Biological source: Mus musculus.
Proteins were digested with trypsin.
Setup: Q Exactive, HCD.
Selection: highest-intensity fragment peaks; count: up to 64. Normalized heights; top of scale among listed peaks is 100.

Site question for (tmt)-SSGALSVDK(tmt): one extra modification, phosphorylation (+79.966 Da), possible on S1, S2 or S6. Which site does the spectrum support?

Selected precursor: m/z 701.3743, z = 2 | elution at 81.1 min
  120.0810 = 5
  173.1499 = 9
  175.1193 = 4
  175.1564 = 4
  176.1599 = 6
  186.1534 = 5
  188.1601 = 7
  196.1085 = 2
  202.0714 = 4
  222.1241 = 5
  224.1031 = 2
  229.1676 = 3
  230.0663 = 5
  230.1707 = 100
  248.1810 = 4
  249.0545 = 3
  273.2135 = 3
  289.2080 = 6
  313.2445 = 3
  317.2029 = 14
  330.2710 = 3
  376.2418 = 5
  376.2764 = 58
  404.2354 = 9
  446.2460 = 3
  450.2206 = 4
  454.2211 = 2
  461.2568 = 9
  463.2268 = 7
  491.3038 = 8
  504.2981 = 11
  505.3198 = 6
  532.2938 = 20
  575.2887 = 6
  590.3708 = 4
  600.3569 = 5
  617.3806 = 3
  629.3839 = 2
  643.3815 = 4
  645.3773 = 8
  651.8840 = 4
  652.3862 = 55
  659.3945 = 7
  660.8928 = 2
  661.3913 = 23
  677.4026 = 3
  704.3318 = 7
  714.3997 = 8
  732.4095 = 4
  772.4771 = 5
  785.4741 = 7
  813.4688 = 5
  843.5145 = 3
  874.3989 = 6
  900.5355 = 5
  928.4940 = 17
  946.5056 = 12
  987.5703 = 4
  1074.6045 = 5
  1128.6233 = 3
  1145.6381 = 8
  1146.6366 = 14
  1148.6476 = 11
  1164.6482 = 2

S6, not S2, is consistent with b2 at 404.2354, b3 at 461.2568 and b4 at 532.2938. Judged by b1 at 317.2029, b3 at 461.2568 and b4 at 532.2938, the fit is to S6 and not to S1. Position of the modification: S6. Written out: (tmt)-SSGALS(ph)VDK(tmt).

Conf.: 99%
Peak annotations:
y1	376.2764
y2	491.3038
y3	590.3708
b1	317.2029
b2	404.2354
b3	461.2568
b4	532.2938
b5	645.3773
y4-H3PO4	659.3945
y5-H3PO4	772.4771
y6-H3PO4	843.5145
y7-H3PO4	900.5355
y8-H3PO4	987.5703
b6-H3PO4	714.3997
b7-H3PO4	813.4688
b8-H3PO4	928.4940
a1	289.2080
a2	376.2418
a4	504.2981
a5	617.3806
p-H3PO4++	652.3862
intact tag	230.1707